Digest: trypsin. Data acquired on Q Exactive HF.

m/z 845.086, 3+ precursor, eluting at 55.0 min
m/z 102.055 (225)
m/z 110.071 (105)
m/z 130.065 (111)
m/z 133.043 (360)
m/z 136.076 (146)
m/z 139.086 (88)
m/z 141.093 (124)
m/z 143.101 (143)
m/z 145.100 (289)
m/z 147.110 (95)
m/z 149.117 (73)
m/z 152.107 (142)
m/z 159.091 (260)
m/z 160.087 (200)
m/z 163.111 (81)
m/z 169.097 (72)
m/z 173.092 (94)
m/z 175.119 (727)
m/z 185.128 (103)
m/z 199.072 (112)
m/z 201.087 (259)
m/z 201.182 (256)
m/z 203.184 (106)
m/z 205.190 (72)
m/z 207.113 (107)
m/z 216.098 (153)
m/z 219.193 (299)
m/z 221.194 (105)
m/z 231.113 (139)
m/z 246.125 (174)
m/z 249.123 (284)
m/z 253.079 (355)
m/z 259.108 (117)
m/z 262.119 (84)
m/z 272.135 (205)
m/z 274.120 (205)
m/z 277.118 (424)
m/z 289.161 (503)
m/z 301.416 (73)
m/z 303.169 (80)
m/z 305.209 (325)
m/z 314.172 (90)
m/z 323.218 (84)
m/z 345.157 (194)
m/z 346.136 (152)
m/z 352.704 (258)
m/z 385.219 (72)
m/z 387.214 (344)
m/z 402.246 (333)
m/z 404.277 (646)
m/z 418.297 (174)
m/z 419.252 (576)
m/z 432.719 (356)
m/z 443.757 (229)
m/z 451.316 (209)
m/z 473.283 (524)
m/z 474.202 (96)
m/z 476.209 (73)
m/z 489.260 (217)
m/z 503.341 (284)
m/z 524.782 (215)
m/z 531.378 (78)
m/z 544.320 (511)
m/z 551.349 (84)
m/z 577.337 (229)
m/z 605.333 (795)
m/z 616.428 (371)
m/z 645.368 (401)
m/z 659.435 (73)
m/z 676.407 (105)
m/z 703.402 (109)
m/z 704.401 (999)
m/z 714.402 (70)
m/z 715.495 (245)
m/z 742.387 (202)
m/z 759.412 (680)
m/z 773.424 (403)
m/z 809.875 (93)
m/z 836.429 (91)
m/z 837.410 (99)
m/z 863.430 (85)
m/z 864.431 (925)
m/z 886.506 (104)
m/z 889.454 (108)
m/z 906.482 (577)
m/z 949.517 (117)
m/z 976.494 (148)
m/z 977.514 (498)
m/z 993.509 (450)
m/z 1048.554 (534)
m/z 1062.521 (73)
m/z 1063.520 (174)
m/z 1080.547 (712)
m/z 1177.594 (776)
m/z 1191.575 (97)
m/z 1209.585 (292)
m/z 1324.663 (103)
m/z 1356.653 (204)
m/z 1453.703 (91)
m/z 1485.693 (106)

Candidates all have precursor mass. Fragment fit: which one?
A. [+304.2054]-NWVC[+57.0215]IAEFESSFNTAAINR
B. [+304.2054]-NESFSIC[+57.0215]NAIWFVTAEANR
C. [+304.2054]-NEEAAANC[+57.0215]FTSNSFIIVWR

A fits best. Count the b and y ions that match: 22 for A, 3 for B and 2 for C.

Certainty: near certain, 99%
Peak labels: E immonium (102.055), C(cam) immonium (133.043), W immonium (159.091), internal TA (173.092), y1+ (175.119), internal IA (185.128), internal AE (201.087), internal NT (216.098), internal C[+57.0215]I-CO (246.125), internal EF-CO (249.123), internal EF-H2O (259.108), internal FN (262.119), y2-NH3+ (272.135), internal C[+57.0215]I (274.120), internal EF (277.118), y2+ (289.161), internal IAE (314.172), internal C[+57.0215]IA (345.157), y3-NH3+ (385.219), y3+ (402.246), b1+ (419.252), y4+ (473.283), internal C[+57.0215]IAE (474.202), y5+ (544.320), a2+ (577.337), b2+ (605.333), y6+ (645.368), a3+ (676.407), b3+ (704.401), y7-NH3+ (742.387), y7+ (759.412), b4+ (864.431), y8-NH3+ (889.454), y8+ (906.482), a5+ (949.517), b5+ (977.514), y9+ (993.509), b6+ (1048.554), y10-H2O+ (1062.521), y10-NH3+ (1063.520), y10+ (1080.547), b7+ (1177.594), y11-H2O+ (1191.575), y11+ (1209.585), b8+ (1324.663), y12+ (1356.653), b9+ (1453.703), y13+ (1485.693)